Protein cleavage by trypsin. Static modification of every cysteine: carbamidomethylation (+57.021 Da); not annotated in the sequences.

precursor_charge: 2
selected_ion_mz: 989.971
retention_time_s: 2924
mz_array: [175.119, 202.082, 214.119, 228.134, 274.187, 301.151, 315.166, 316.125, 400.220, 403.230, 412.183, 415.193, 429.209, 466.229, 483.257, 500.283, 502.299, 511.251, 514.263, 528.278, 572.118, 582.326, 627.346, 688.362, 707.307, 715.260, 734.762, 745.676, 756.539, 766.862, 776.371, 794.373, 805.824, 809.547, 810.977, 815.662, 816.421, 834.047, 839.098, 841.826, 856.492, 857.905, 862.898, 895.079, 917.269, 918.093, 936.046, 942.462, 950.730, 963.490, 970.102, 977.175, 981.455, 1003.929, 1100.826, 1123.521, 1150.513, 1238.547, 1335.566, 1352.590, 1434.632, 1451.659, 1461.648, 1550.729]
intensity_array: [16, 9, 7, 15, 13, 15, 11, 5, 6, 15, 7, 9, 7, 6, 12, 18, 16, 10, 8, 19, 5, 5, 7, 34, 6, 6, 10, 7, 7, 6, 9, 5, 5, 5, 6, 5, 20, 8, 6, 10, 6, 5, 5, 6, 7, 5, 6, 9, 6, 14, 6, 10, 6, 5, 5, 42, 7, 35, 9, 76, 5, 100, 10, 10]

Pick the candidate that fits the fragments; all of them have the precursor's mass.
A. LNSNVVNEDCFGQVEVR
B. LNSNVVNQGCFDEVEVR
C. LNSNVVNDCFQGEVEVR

Which one? C, LNSNVVNDCFQGEVEVR. Matching the b and y ions to the spectrum gives 13 for A, 13 for B and 17 for C.

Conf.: very strong
Peak identities: y1 at 175.119, internal NS at 202.082, internal NV at 214.119, b2 at 228.134, y2 at 274.187, internal SNV at 301.151, b3 at 315.166, internal NSN at 316.125, internal SNVV at 400.220, y3 at 403.230, b4-NH3 at 412.183, internal NSNV at 415.193, b4 at 429.209, a5 at 500.283, y4 at 502.299, b5-NH3 at 511.251, b5 at 528.278, b6 at 627.346, y6 at 688.362, y13-H2O(2+) at 766.862, y7 at 816.421, y8 at 963.490, parent-NH3(2+) at 981.455, y9 at 1123.521, y10 at 1238.547, y11-NH3 at 1335.566, y11 at 1352.590, y12-NH3 at 1434.632, y12 at 1451.659, y13 at 1550.729